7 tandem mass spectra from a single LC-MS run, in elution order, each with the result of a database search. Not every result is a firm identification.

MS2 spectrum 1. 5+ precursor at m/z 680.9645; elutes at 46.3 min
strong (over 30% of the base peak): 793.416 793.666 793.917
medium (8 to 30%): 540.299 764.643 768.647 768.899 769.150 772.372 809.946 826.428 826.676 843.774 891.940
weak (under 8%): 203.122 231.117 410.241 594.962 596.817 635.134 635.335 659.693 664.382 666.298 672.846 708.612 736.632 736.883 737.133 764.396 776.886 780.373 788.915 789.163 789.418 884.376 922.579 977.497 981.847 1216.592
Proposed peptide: no peptide assigned

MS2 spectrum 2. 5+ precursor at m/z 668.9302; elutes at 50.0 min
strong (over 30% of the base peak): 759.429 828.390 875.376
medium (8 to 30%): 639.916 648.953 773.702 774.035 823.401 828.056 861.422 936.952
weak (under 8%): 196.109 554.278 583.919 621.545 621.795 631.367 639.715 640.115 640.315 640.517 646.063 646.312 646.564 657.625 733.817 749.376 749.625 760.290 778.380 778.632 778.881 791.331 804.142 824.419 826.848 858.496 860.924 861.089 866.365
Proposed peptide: TKPADM(ox)VIEAYGHGQ(deam)RTFGENYVQELLEK
Match probability: 0.25
Also possible: TKPADM(ox)VIEAYGHGQRTFGENYVQELLEK isolated at M+1 (0.20); TKPADM(ox)VIEAYGHGQRTFGEN(deam)YVQELLEK (0.05)
Fragment annotation (top candidate): 631.367: y5; 759.429: y6; 858.496: y7; 861.422: y22+++; 936.952: b17++; 774.035: b21+++; 828.390: b22+++

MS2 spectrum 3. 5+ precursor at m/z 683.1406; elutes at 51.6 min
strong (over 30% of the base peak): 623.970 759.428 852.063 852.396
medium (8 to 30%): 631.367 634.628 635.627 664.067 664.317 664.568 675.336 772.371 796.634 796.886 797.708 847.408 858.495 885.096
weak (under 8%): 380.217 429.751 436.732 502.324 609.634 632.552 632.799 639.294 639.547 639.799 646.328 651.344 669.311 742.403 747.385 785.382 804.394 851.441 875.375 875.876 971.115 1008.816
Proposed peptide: unassigned

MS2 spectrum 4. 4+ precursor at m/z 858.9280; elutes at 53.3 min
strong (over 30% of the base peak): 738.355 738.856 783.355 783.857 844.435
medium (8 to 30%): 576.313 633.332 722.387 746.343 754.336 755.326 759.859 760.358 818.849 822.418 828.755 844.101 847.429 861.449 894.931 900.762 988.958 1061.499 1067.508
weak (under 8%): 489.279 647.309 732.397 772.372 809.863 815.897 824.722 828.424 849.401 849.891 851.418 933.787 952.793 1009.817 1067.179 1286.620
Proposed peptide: K(lac)LNIPADQVELSM(ox)GMSADFQHAVEVGSTNVR isolated at M+1
Match probability: 0.15
Also possible: K(lac)LNIPADQVELSMGM(ox)SADFQHAVEVGSTNVR isolated at M+1 (0.15)
Positional isomers that this scan does not fully resolve.
Fragment annotation (top candidate): 489.279: y4; 576.313: y5; 633.332: y6; 732.397: y7; 861.449: y8; 824.722: b22+++; 900.762: b24+++; 933.787: b25+++; 952.793: b26+++

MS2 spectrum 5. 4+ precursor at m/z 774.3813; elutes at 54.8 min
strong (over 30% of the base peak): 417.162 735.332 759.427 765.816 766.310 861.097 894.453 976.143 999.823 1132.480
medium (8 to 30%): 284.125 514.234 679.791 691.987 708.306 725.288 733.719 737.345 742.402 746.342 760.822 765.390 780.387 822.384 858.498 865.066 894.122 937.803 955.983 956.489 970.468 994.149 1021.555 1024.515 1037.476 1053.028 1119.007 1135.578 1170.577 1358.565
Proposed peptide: PADMVIEAYGHGQRTFGENYVQELLEK
Match probability: 0.99
Also possible: none found
Molecular formula: C137H208N36O44S | Error: +3.1 ppm | Explained intensity: 57% | Backbone bonds with an ion: 13 of 26 | Organism: Homo sapiens | Stretches of unproven order: I6-E7, A8-Y9, G12-N19, Q22-E23, L24-K27
Fragment annotation: 759.427: y6; 858.498: y7; 1021.555: y8; 955.983: y16++; 1024.515: y17++; 1053.028: y18++; 780.387: y20+++; 861.097: y22+++; 894.122: y23+++; 937.803: y24+++; 976.143: y25+++; 999.823: y26+++; 284.125: b3; 514.234: b5; 1037.476: b19++; 691.987: b19+++; 1119.007: b20++; 746.342: b20+++; 865.066: b23+++; 742.402: y6-NH3; 894.453: y23+++ isotope; 956.489: y16++ isotope

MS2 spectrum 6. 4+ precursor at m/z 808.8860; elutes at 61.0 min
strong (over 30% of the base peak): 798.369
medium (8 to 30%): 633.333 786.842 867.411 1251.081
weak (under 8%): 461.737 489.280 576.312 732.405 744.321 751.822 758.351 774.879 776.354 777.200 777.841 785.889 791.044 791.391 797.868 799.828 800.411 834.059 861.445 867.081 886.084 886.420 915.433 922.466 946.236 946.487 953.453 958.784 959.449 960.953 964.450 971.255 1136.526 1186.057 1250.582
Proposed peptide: LNIPADQVELSM(ox)GMSADFQHAVEVGSTNVR isolated at M+1
Match probability: 0.35
Also possible: LNIPADQVELSM(ox)GMSADFQ(deam)HAVEVGSTNVR (0.10)
The 1 Da shift has two readings: isotope or deamidation.
Fragment annotation (top candidate): 489.280: y4; 576.312: y5; 633.333: y6; 732.405: y7; 861.445: y8; 964.450: y27+++; 1136.526: b21++; 1186.057: b22++; 1250.582: b23++; 915.433: y17-H2O++; 1251.081: b23++ isotope

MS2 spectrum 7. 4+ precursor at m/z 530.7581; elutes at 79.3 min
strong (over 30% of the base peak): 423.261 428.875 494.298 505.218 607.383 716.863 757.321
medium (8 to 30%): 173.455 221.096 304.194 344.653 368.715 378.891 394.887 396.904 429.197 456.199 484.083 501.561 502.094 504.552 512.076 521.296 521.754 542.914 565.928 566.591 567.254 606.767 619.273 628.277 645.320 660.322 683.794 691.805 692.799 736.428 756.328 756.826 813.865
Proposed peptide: ADLEMQIESLTEELAYLK plus an aluminium ion in place of three protons (+23.958 Da), site not determined
Match probability: 0.40
Also possible: none found
Fragment annotation: 423.261: y3; 494.298: y4; 607.383: y5; 304.194: y5++; 736.428: y6; 368.715: y6++; 660.322: y11++; 716.863: y12++; 429.197: b4

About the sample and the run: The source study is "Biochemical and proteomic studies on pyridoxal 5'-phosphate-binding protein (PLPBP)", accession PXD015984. The sample was taken from Homo sapiens. Structural study of the conserved pyridoxal 5'-phosphate-binding protein (PLPBP, PROSC) using cross-linking mass spectrometry. The protein was cross-linked with DSSO at two ratios, and the dimer and monomer forms were analysed by EThcD or MS3-based acquisition. Purified PLPBP cross-linked with DSSO (1:50 or 1:100), dimer and monomer forms separated, reduced, alkylated and digested; analysed on Orbitrap Fusion with EThcD or MS2-MS3 acquisition. Sample conditions: treatment: DSSO cross-linking. Protein digestion was performed with trypsin. Data were collected with CID fragmentation on Orbitrap Fusion ETD.